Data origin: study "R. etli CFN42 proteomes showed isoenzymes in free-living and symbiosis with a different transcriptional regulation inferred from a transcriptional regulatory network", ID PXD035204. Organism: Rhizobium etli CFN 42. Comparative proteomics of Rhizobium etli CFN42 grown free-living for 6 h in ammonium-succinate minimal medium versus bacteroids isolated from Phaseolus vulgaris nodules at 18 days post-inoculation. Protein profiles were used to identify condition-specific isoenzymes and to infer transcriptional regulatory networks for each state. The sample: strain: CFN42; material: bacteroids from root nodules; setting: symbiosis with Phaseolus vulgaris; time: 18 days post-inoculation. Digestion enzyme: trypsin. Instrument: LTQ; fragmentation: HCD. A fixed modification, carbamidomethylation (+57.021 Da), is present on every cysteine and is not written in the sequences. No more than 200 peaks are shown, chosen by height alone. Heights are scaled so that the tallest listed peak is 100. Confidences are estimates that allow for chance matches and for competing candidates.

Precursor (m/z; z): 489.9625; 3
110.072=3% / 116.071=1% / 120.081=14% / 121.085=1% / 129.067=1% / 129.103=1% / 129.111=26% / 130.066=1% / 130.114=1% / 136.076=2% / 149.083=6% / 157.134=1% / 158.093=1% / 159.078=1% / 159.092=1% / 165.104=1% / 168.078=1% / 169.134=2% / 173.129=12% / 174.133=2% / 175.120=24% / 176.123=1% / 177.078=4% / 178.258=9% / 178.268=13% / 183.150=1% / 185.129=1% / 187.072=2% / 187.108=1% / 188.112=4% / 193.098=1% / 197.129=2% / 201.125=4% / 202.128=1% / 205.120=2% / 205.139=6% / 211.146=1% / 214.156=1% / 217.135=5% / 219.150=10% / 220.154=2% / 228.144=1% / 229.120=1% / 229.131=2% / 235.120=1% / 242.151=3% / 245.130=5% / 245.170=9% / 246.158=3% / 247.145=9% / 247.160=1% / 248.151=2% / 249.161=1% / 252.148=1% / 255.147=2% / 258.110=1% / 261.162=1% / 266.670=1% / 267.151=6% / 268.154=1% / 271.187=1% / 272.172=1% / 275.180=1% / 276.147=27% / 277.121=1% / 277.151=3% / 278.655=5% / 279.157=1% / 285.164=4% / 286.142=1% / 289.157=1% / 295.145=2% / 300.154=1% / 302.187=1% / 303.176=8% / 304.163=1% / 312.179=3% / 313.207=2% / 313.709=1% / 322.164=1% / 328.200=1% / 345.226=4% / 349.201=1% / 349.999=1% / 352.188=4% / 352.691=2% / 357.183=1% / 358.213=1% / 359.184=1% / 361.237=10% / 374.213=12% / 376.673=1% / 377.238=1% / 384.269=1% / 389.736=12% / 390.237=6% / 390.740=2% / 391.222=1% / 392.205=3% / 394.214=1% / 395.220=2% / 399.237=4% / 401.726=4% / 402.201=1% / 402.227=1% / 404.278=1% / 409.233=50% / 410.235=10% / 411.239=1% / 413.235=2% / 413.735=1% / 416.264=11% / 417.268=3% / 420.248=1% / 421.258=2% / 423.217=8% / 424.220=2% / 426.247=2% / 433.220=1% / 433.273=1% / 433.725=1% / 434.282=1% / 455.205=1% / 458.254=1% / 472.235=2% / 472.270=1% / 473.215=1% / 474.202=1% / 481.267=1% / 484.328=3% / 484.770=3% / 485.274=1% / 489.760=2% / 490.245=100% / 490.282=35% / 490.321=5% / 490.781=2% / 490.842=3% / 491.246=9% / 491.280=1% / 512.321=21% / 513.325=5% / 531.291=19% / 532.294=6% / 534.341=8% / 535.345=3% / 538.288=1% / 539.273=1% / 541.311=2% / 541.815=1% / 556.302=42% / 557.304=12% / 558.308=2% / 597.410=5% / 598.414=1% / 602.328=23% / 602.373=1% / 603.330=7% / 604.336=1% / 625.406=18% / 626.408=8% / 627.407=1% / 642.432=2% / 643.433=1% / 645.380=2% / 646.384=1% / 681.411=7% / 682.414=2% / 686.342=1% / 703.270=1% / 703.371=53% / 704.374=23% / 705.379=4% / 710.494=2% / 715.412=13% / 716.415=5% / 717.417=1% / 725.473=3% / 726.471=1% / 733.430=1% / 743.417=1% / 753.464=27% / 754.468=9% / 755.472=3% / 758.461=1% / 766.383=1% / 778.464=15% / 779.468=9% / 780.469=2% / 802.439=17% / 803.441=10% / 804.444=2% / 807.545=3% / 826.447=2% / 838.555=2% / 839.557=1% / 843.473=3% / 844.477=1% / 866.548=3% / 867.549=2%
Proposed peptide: RLELLQIADAVAR
P(correct): 99%
Modifications: none | Elemental formula: C64H114N20O19 | Monoisotopic mass: 1466.8569 Da | Precursor error: +6.0 ppm | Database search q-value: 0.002 | Organism: Rhizobium etli | Termini: one end was not made by the enzyme | Residues whose order the peaks leave open: R1-E3
Marked peaks:
158.093 y1-NH3
175.120 y1
176.123 y1 isotope
228.144 y2-H2O
229.131 y2-NH3
242.151 internal AVA
246.158 y2
247.160 y2 isotope
258.110 internal ADA
286.142 internal DAV
300.154 internal IAD
313.207 b5^2
313.709 b5^2 isotope
328.200 y3-NH3
345.226 y3
349.201 y7-H2O^2
358.213 y7^2
377.238 b6^2
399.237 b3
413.235 y8-H2O^2
413.735 y8-H2O^2 isotope
416.264 y4
417.268 y4 isotope
484.328 a4
512.321 b4
513.325 b4 isotope
531.291 y5
532.294 y5 isotope
597.410 a5
598.414 a5 isotope
602.328 y6
603.330 y6 isotope
604.336 y6 2nd isotope
625.406 b5
626.408 b5 isotope
627.407 b5 2nd isotope
715.412 y7
716.415 y7 isotope
717.417 y7 2nd isotope
725.473 a6
726.471 a6 isotope
753.464 b6
754.468 b6 isotope
755.472 b6 2nd isotope
826.447 y8-NH3
838.555 a7
839.557 a7 isotope
843.473 y8
844.477 y8 isotope
866.548 b7
867.549 b7 isotope